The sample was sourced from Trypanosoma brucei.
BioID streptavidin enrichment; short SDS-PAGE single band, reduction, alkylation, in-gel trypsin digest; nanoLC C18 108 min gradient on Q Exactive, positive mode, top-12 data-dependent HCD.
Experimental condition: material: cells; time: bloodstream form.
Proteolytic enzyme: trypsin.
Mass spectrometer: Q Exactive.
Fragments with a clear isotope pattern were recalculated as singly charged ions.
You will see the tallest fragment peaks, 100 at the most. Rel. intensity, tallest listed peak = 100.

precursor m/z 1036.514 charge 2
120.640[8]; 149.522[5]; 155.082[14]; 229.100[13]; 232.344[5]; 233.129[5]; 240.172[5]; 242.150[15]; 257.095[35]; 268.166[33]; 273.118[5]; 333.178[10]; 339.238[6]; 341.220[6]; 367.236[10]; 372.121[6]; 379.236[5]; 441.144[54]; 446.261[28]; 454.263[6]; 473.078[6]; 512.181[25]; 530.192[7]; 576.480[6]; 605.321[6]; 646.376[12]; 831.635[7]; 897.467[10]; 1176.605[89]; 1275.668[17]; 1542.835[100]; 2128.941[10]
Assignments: 333.18 is y3 +GEK, 446.26 is y4 +I, 646.38 is y6 +TV, 1176.61 is y11, 1275.67 is y12 +V, 1542.84 is y15 +PGL, 257.10 is b2 +C[+39.9949]I, 372.12 is b3 +D, 530.19 is b5 +SA, 441.14 is b4-18, 512.18 is b5-18, 229.10 is a2, 155.08 is int PG, 268.17 is int PGL, 367.24 is int PGLV, 454.26 is int PGLVS
Candidate: C[+39.9949]IDSAPGLVSQDTVTVIGEK, probability 40%